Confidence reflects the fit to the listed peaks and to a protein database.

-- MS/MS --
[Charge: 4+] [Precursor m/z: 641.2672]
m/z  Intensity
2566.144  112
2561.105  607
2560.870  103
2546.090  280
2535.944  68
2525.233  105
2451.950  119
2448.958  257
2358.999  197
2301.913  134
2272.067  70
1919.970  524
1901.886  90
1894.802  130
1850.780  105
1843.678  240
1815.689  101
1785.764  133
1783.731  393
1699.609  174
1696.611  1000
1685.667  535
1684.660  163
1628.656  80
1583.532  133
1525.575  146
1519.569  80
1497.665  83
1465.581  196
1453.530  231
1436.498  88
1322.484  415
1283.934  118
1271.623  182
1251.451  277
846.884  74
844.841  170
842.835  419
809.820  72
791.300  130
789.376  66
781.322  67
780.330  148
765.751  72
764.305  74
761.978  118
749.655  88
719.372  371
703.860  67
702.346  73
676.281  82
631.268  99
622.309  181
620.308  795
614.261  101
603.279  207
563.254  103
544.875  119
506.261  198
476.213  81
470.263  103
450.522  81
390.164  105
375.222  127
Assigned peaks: y3 (375.222) | internal QSSS (390.164) | b4 (476.213) | y4 (506.261) | b5 (563.254) | y5-NH3 (603.279) | y5 (620.308) | y6-NH3 (702.346) | y6 (719.372) | y15^2 (842.835) | b11 (1251.451) | b12 (1322.484) | b13-NH3 (1436.498) | b13 (1453.530) | y15 (1684.660) | b16 (1696.611) | y16 (1783.731) | a17 (1815.689) | b17 (1843.678) | y21 (2301.913) | y22 (2448.958)
Putative IDs: {"IM[Oxidation]QSSSEVGYDAMAGDFVNMVEK + a calcium ion in place of two protons (+37.947 Da) (site open)": "90%"}
Source protein: 60 kDa heat shock protein, mitochondrial (HSPD1, P10809)

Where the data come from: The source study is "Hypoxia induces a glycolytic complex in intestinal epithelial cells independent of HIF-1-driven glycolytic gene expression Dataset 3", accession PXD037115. Sampled organism(s): Homo sapiens. The sample was digested using trypsin. Which instrument? Q Exactive. Where isotope peaks gave a fragment's charge, it was converted to its singly charged m/z.